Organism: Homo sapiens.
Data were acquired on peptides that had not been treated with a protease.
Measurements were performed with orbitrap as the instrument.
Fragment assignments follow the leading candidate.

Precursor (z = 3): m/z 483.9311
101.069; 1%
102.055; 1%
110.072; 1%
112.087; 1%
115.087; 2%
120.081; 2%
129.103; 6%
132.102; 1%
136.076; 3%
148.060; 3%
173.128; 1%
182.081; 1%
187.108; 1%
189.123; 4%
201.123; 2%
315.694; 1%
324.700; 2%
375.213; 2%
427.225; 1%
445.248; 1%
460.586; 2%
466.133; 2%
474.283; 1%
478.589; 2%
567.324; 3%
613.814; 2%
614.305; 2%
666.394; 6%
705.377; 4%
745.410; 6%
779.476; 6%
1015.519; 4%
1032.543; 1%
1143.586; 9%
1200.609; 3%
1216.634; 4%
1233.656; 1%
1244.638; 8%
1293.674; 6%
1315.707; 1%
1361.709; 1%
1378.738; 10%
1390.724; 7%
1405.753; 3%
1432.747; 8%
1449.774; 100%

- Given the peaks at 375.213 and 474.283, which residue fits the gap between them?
  The spacing of 99.070 matches valine (V), whose residue mass is 99.068.

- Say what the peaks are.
  y2 +VA (189.123); y6 (705.377); y11 (1293.674); b3 +RFA (375.213); b4 +V (474.283); b5++ +R (315.694); b6 +D (745.410); b8 +MR (1032.543); b8-NH3 (1015.519); b9-NH3 (1143.586); b10-NH3 (1244.638); prec (1449.774); immonium R-NH3 (112.087); immonium F (120.081)

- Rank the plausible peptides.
  1) RFAVRDMRQTVA (99%)

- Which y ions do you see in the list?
  y2, y6 and y11.

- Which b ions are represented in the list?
  b3, b4, b5, b6 and b8.

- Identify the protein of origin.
  Elongation factor 1-alpha 1 (EEF1A1, P68104), residues 423 to 434 (not unique: other genes encoding it, 2).

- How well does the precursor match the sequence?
  With a calculated m/z of 483.9296, the error comes to +3.0 ppm.